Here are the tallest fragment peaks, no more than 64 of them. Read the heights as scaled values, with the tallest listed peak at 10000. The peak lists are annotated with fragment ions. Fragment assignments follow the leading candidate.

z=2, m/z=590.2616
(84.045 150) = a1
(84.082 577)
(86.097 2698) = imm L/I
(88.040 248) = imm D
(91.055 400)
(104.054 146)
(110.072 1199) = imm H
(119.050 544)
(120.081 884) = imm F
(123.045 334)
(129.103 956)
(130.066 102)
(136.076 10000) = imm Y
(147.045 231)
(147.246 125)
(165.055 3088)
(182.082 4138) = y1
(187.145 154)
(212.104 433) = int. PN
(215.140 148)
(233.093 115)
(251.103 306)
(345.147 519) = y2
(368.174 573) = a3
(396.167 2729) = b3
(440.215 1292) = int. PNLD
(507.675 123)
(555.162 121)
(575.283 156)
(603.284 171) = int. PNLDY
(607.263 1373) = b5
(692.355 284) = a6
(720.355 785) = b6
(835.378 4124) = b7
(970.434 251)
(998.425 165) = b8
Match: [-17.0265]-QFHPNLDYY - very strong
Share of listed intensity explained: 80%; Bonds covered: 5 of 8; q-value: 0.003; Source protein: TBC1 domain family member 5 (TBC1D5, Q92609); Position in protein: 424-432; Measured neutral mass: 1178.509 Da; Order taken from the database: Q1-H3, P4-N5

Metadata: The sample originates from Homo sapiens. Conditions of this sample: extract: MHC class I immunoprecipitated peptides. The peptides went into the measurement without being digested by a protease. Note that the instrument was orbitrap.